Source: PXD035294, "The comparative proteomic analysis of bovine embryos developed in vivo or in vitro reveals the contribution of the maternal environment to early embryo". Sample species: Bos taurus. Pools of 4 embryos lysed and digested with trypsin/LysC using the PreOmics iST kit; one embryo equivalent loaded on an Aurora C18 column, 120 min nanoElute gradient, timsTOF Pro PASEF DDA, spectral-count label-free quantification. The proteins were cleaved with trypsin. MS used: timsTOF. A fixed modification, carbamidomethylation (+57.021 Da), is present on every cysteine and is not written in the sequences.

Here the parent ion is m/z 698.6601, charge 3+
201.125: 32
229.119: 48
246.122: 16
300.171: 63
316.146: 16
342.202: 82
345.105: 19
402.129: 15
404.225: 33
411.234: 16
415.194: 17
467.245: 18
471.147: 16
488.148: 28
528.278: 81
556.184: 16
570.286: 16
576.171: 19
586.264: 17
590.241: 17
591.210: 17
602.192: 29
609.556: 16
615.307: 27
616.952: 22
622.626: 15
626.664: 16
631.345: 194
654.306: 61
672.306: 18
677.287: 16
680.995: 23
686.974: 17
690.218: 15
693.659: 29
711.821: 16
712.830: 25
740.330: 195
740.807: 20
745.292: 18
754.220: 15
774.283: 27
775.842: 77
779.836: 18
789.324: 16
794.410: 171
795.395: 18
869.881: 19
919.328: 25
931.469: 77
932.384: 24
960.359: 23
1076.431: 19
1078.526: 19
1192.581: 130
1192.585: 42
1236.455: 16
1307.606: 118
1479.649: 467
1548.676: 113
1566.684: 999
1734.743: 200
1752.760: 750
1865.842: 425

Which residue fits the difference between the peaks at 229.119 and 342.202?
The residue matching the gap of 113.083 is leucine or isoleucine (L/I), residue mass 113.084.

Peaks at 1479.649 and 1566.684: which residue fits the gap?
Gap 87.035: serine (S), residue mass 87.032.

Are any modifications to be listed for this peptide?
The answer is no.

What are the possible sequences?
DILWSGDDGGFHYNITQR
Match confidence: confident, 99%

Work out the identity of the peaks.
404.23 = y3, 631.35 = y5, 794.41 = y6, 931.47 = y7, 1078.53 = y8, 1192.59 = y10, 1307.61 = y11, 654.31 = y11++, 711.82 = y12++, 1479.65 = y13, 740.33 = y13++, 1566.68 = y14, 1752.76 = y15, 1865.84 = y16, 229.12 = b2, 342.20 = b3, 528.28 = b4, 615.31 = b5, 789.32 = b14++, 1548.68 = y14-H2O, 1734.74 = y15-H2O, 201.13 = a2, 300.17 = int. LW, 345.11 = int. GDDG

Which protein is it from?
NACHT domain-containing protein (LOC100301263, G3N2C1), residues 37 to 54.